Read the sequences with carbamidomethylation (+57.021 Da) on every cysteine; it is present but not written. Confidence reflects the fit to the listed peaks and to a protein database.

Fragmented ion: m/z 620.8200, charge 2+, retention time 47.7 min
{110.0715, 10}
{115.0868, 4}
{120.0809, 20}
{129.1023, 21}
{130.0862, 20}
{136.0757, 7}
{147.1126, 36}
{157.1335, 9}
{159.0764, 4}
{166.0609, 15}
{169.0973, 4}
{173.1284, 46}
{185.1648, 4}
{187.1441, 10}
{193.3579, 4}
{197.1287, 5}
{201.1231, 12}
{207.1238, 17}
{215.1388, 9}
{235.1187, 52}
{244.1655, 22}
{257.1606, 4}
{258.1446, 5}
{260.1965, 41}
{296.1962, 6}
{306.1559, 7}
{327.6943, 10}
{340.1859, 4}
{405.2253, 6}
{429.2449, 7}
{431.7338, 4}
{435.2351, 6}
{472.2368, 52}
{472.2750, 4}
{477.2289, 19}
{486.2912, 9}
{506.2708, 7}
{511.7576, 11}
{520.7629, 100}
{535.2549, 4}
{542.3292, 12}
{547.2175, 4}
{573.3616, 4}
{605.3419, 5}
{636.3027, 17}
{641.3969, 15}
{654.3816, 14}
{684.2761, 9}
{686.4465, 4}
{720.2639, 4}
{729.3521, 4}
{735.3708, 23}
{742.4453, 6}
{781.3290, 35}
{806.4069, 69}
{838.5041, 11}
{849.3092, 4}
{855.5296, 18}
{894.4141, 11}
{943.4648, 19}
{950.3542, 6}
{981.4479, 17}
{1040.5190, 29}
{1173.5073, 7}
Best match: SLPHAVTCDIK (0.99)
Modifications: only the fixed ones; Error: -2.2 ppm; Intensity explained: 64%
What each peak is: H immonium at 110.0715; y1-H2O at 129.1023; y1-NH3 at 130.0862; y1 at 147.1126; a2 at 173.1284; b2 at 201.1231; PH-CO internal at 207.1238; PH internal at 235.1187; y2 at 260.1965; PHA internal at 306.1559; PHAV internal at 405.2253; b4 at 435.2351; y8++ at 472.2368; b5 at 506.2708; y9-H2O++ at 511.7576; y9++ at 520.7629; y4 at 535.2549; b6 at 605.3419; y5 at 636.3027; y6 at 735.3708; y7 at 806.4069; y8 at 943.4648; b9 at 981.4479; y9 at 1040.5190

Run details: Sample source (organism): Homo sapiens. Acquired with HCD fragmentation.